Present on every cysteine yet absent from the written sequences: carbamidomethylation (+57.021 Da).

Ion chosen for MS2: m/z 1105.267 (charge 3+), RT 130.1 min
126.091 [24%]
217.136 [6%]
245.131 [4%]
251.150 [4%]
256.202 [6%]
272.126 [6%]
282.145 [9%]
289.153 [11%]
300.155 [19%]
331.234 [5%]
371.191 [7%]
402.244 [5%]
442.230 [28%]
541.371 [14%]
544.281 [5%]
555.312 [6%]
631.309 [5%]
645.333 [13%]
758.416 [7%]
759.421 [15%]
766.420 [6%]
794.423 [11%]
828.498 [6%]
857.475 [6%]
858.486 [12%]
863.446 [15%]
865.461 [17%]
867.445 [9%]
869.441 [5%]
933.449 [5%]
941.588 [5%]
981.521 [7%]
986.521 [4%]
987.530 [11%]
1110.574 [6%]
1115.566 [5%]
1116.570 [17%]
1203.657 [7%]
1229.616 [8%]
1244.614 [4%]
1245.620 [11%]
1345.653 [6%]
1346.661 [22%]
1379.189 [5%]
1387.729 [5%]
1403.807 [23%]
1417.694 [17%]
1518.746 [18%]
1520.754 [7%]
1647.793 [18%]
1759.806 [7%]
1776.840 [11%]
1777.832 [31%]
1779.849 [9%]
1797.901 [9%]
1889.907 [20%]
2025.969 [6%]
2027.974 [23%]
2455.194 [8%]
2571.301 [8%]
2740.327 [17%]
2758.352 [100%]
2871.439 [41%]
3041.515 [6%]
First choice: MIALDLHAPQIQGFFDIPIDHLMGVPILAK
Probability correct: 0.90
Modifications: none
Chemical formula: C155H245N37O39S2
Explained intensity: 14%
Bonds covered: 11 of 29
Protein: Ribose-phosphate pyrophosphokinase (prs, P65236)
Protein positions: 131-160
Taxon: Staphylococcus aureus
Residues whose order the peaks leave open: M1-I2, A3-D5, L6-H7, P9-I11, Q12-D16, P18-H21, M23-V25, P26-I27, L28-K30
Ions assigned: a2 = 217.136, b2 = 245.131, y3 = 331.234, y5 = 541.371, b5 = 544.281, b7 = 794.423, y8 = 828.498, b8 = 865.461, y9 = 941.588, b11 = 1203.657, y13 = 1403.807, b16 = 1797.901

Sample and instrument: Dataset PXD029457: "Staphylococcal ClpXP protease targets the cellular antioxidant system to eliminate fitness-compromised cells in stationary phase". Source species: Staphylococcus aureus. Proteins were proteolysed with trypsin. The mass spectrometer was Orbitrap Fusion Lumos.